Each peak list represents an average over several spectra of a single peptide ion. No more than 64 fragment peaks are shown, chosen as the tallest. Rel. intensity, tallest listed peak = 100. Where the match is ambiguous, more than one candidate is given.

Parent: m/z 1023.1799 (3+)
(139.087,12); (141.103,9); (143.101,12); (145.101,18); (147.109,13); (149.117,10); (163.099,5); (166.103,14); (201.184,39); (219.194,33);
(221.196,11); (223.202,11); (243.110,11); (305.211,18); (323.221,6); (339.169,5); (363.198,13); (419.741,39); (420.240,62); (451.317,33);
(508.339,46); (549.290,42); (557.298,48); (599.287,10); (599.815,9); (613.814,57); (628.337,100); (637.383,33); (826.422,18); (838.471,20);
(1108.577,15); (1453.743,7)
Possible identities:
1. (+304.21)-DHAPLMQEINQTGGYNDEIEGK(+304.21) (confidence 0.99)
Modified residues: an iTRAQ 8-plex tag on the N-terminus and an iTRAQ 8-plex tag on K22; Monoisotopic mass: 3066.5178 Da; Explained intensity: 71%; Bonds covered: 12 of 21; Protein match: ATP synthase subunit alpha (atpA, P0ABB0); Organism: Escherichia coli; Order not fixed by the main ion series: M6-Q7, I9-N10, Q11-Y15, N16-I19
Peak labels:
y1	451.317
y2	508.339
y3	637.383
y7	1108.577
b1	420.240
b2	557.298
b3	628.337
b4^2+	363.198
b5	838.471
b5^2+	419.741
b7^2+	549.290
b8^2+	613.814
b10	1453.743
internal NQ	243.110
internal PLMQE	599.287
whole tag	305.211

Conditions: Organism(s): Escherichia coli. Fragment ions were generated by HCD.